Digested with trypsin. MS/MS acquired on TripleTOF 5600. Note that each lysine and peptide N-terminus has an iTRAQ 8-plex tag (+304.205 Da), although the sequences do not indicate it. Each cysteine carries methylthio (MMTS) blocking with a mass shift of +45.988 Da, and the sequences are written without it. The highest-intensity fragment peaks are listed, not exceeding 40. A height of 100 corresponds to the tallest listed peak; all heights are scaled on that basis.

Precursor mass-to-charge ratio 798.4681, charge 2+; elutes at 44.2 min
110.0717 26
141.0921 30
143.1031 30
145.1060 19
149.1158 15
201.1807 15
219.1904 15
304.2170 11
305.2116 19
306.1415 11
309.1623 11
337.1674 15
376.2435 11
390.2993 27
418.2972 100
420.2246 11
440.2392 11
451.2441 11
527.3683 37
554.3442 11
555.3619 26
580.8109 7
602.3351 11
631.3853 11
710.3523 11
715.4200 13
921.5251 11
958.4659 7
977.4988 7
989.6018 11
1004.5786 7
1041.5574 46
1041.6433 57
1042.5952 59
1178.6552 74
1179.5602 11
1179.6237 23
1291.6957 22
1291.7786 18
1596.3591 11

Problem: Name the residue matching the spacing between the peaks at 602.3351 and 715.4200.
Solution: Measured gap 113.0849 versus residue mass 113.0841: a match to leucine or isoleucine (L/I).

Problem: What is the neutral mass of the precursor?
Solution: 1594.922 Da, calculated as (m/z − 1.00728) × 2.

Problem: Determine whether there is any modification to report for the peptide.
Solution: No, none.

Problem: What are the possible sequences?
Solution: IHPQTIIAGWR - 95%

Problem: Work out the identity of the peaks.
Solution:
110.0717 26 imm. H
141.0921 30 ?
143.1031 30 ?
145.1060 19 ?
149.1158 15 ?
201.1807 15 ?
219.1904 15 ?
304.2170 11 ?
305.2116 19 intact tag
306.1415 11 ?
309.1623 11 ?
337.1674 15 ?
376.2435 11 ?
390.2993 27 a1
418.2972 100 b1
420.2246 11 ?
440.2392 11 ?
451.2441 11 ?
527.3683 37 a2
554.3442 11 b7^2
555.3619 26 b2
580.8109 7 y10-H2O^2
602.3351 11 y5
631.3853 11 ?
710.3523 11 ?
715.4200 13 y6
921.5251 11 ?
958.4659 7 ?
977.4988 7 ?
989.6018 11 ?
1004.5786 7 ?
1041.5574 46 ?
1041.6433 57 ?
1042.5952 59 ?
1178.6552 74 y10
1179.5602 11 ?
1179.6237 23 ?
1291.6957 22 ?
1291.7786 18 ?
1596.3591 11 ?

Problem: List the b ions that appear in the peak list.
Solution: b1, b2 and b7.